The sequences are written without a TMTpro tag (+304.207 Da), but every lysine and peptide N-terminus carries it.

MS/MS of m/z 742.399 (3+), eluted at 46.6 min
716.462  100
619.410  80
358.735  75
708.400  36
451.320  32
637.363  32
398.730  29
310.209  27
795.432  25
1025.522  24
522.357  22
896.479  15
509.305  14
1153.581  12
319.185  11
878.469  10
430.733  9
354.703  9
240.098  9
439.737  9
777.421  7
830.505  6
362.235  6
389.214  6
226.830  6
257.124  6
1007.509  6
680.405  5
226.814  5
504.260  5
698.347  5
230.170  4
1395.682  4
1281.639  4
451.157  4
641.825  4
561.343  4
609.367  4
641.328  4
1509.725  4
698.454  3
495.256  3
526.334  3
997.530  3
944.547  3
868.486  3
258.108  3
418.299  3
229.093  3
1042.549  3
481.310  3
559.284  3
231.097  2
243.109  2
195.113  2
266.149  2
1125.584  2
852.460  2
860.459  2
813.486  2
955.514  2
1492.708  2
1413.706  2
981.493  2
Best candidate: GFQASTEQQNNPPAK
Est. probability: 0.99
Mods: only the fixed ones
Formula: C84[13C]14H155N23[15N]4O31
Explained intensity: 81%
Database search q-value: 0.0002
Stretches of unproven order: none
Annotation:
716.462  100 "y4"
619.410  80 "y3"
358.735  75 "y4 2+"
708.400  36 "b4"
451.320  32 "y1"
637.363  32 "b3"
398.730  29 "?"
310.209  27 "y3 2+"
795.432  25 "b5"
1025.522  24 "b7"
522.357  22 "y2"
896.479  15 "b6"
509.305  14 "b2"
1153.581  12 "b8"
319.185  11 "?"
878.469  10 "b6-H2O"
430.733  9 "?"
354.703  9 "?"
240.098  9 "internal-EQ-H2O"
439.737  9 "?"
777.421  7 "b5-H2O"
830.505  6 "y5"
362.235  6 "b1"
389.214  6 "?"
226.830  6 "?"
257.124  6 "internal-QQ"
1007.509  6 "b7-H2O"
680.405  5 "a4"
226.814  5 "?"
504.260  5 "?"
698.347  5 "?"
230.170  4 "?"
1395.682  4 "b10"
1281.639  4 "b9"
451.157  4 "?"
641.825  4 "?"
561.343  4 "?"
609.367  4 "a3"
641.328  4 "?"
1509.725  4 "b11"
698.454  3 "y4-H2O"
495.256  3 "?"
526.334  3 "?"
997.530  3 "a7"
944.547  3 "y6"
868.486  3 "a6"
258.108  3 "internal-EQ"
418.299  3 "?"
229.093  3 "internal-NN"
1042.549  3 "?"
481.310  3 "a2"
559.284  3 "?"
231.097  2 "internal-TE"
243.109  2 "internal-QN"
195.113  2 "internal-PP"
266.149  2 "internal-PPA"
1125.584  2 "a8"
852.460  2 "?"
860.459  2 "?"
813.486  2 "y5-NH3"
955.514  2 "?"
1492.708  2 "b11-NH3"
1413.706  2 "?"
981.493  2 "?"

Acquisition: The proteins were cleaved with trypsin. Recorded on Orbitrap Fusion Lumos.